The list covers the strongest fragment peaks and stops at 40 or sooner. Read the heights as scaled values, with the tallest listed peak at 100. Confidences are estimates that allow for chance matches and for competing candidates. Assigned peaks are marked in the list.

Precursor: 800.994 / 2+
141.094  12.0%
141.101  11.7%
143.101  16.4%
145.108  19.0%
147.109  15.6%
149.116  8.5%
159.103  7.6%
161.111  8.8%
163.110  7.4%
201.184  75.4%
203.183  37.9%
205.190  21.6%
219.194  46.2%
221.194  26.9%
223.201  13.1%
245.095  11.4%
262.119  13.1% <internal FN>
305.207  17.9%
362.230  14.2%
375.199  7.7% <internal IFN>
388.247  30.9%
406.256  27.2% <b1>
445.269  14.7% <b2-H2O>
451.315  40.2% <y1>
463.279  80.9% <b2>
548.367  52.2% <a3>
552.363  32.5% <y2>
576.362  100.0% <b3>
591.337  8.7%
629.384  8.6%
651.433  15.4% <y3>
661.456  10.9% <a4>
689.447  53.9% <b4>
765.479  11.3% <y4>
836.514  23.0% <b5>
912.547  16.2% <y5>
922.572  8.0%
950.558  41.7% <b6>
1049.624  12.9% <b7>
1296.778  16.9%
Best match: [iTRAQ8plex]-TGIIFNVTK[iTRAQ8plex]
Match confidence: 0.99
Modifications: an iTRAQ 8-plex tag on the N-terminus and an iTRAQ 8-plex tag on K9 | Theoretical neutral mass: 1599.9810 Da | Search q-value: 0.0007 | From protein: 60S ribosomal protein L21 (PTTT1_LOCUS7549, A0A8J9S110) | Taxon: Phaeodactylum tricornutum | Precursor neutral mass: 1599.973 Da

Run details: The sample is from Phaeodactylum tricornutum. The sample: material: cells. Protease used: trypsin. The mass spectrometer was LTQ Orbitrap Velos.